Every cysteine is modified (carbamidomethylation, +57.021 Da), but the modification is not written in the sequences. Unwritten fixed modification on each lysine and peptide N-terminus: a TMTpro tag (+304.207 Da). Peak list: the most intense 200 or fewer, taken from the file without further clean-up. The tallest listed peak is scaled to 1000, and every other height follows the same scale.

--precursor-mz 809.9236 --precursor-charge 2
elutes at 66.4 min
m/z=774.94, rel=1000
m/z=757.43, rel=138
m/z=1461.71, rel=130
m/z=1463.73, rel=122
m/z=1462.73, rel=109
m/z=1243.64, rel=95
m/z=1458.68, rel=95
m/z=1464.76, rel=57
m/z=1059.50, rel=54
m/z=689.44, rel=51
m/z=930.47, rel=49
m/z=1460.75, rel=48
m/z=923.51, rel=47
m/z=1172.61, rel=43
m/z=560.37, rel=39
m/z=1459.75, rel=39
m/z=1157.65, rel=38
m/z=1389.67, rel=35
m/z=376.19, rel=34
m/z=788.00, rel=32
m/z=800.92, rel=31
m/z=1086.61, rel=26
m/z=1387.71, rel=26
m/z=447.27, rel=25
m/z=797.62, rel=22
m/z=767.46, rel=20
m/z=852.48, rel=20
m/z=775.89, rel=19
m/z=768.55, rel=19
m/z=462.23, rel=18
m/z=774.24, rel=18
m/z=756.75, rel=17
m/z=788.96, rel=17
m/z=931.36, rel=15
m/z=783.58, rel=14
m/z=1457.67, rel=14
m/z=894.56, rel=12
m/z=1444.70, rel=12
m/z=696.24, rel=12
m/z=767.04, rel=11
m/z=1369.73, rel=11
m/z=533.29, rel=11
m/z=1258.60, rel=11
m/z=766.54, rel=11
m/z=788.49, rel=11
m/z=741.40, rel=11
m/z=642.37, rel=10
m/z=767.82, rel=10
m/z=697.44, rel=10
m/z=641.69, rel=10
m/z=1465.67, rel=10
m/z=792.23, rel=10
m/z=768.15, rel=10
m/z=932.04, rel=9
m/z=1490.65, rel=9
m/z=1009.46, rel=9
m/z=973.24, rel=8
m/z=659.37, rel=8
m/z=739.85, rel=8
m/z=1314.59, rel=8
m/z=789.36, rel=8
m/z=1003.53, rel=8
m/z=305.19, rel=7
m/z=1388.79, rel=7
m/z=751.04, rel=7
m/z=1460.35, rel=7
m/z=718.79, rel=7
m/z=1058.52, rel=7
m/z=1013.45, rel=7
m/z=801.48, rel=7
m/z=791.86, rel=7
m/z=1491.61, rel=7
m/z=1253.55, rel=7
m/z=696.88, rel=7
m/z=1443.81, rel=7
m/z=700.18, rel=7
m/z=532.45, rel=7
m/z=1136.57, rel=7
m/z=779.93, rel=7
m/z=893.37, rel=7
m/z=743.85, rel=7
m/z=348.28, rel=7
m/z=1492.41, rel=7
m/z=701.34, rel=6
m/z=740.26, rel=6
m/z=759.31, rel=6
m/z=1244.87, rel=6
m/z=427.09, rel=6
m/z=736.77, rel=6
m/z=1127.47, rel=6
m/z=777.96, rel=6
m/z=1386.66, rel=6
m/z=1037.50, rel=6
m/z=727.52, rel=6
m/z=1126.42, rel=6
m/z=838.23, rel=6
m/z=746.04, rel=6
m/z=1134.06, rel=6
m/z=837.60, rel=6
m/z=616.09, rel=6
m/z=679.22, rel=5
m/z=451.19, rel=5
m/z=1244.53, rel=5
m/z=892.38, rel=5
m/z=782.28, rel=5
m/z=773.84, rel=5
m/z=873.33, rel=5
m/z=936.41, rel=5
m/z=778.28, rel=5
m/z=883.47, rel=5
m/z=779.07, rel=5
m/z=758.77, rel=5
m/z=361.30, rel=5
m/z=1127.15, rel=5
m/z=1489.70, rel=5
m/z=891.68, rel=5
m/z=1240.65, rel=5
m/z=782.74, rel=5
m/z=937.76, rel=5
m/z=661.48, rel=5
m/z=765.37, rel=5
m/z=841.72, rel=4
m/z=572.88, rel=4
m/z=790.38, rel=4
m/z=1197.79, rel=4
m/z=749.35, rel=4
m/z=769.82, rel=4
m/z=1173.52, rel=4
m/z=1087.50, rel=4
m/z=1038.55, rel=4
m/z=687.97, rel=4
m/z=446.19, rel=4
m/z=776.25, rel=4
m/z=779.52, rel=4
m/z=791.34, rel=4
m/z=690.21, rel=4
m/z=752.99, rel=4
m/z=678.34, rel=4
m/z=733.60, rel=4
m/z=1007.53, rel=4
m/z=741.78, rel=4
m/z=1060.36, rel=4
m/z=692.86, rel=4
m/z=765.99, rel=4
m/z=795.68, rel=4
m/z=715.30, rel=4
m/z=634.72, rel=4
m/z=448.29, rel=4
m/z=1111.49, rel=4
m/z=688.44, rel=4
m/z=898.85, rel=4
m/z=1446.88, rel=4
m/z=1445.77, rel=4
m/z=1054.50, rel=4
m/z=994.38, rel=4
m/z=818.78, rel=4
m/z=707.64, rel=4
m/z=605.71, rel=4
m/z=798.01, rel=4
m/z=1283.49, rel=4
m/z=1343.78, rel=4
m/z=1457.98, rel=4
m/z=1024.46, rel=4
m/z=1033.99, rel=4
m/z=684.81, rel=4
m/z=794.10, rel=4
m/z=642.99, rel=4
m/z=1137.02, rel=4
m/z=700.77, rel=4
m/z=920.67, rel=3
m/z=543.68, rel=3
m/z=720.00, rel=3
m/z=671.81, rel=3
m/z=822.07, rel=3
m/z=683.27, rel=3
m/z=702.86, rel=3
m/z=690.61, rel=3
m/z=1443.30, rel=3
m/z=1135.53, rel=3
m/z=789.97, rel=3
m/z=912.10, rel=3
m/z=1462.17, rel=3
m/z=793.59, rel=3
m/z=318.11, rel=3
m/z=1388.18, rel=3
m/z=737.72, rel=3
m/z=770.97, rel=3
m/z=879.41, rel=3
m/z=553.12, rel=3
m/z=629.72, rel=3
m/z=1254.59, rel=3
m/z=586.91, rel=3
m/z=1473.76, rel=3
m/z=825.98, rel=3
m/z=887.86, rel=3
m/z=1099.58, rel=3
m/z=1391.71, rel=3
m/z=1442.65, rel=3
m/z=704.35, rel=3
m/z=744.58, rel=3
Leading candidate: AALEYAYATEGR
Conf.: 0.99
Modified residues: only the fixed ones; Molecular formula: C66[13C]7H112N16[15N]2O23; Explained intensity: 18%; Backbone bonds with an ion: 9 of 11; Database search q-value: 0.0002; Protein match: Adenylyl cyclase class-3 (KY5_3165c, A0A291Q9N2); Position in protein: 385-396; Neutral mass: 1617.833 Da; Residues whose order the peaks leave open: T9-E10, G11-R12
Assigned peaks: 767.46 [y7], 930.47 [y8], 1059.50 [y9], 1172.61 [y10], 1243.64 [y11], 376.19 [b1], 447.27 [b2], 560.37 [b3], 689.44 [b4], 852.48 [b5], 923.51 [b6], 1086.61 [b7], 1157.65 [b8], 1387.71 [b10], 800.92 [p-H2O++], 448.29 [b2 isotope], 931.36 [y8 isotope], 1060.36 [y9 isotope], 1087.50 [b7 isotope], 1173.52 [y10 isotope], 1244.53 [y11 isotope]

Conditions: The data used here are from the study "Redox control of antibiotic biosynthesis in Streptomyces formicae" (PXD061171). The origin of the sample is Streptomyces formicae. The study examines how the formicamycin biosynthetic gene cluster in Streptomyces formicae is regulated by its pathway-specific regulators, including the redox-sensitive MarR-family repressor ForJ. Whole-cell proteomics compared wild type with a forJ deletion mutant grown on solid medium, using TMT16plex multiplexing with high-pH reversed-phase fractionation. Cleaved with trypsin. Acquired on Orbitrap Eclipse with CID. Fragments were measured at unit resolution, so match them within 0.5 m/z.